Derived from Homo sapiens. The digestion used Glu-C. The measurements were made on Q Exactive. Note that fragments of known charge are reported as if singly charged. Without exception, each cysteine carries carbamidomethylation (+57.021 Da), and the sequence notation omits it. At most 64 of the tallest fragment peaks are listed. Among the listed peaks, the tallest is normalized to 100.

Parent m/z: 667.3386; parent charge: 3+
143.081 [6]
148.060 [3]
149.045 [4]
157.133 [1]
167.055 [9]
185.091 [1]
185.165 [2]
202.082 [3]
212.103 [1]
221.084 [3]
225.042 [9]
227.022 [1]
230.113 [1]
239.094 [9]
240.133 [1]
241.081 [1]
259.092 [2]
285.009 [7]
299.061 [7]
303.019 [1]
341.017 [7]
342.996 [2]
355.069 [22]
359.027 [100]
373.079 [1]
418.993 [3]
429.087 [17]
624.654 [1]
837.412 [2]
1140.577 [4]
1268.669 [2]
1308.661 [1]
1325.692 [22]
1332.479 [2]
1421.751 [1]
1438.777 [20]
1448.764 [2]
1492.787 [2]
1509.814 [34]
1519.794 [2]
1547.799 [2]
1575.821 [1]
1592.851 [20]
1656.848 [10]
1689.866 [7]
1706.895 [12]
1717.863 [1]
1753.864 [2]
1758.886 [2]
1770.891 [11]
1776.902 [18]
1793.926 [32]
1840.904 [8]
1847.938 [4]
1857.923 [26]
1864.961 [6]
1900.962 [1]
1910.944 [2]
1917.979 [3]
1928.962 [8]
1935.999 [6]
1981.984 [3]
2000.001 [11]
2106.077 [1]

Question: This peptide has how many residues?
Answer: Residues: 18.

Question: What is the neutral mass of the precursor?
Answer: Mass (neutral) 1998.994 Da, computed as (m/z − 1.00728) × 3.

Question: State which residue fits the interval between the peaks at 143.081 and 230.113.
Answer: They sit 87.032 apart, and that matches serine (S) (residue mass 87.032).

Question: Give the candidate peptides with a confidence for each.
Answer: AASNM(ox)ALGKFRAALRDYE
Match confidence: near certain, 99%
Next best: nothing close

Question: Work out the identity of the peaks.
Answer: 143.081 -> b2 | 148.060 -> y1 | 212.103 -> b3-18 | 230.113 -> b3 | 837.412 -> y7 | 1140.577 -> y9 | 1268.669 -> y10 | 1308.661 -> y11-17 | 1325.692 -> y11 | 1421.751 -> y12-17 | 1438.777 -> y12 | 1492.787 -> y13-17 | 1509.814 -> y13 | 1592.851 -> y14-64 | 1656.848 -> y14 | 1689.866 -> b16 | 1706.895 -> y15-64 | 1753.864 -> y15-17 | 1770.891 -> y15 | 1793.926 -> y16-64 | 1840.904 -> y16-17 | 1857.923 -> y16 | 1864.961 -> y17-64 | 1910.944 -> y17-18 | 1928.962 -> y17 | 2000.001 -> p

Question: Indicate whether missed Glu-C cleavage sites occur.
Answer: Zero missed sites.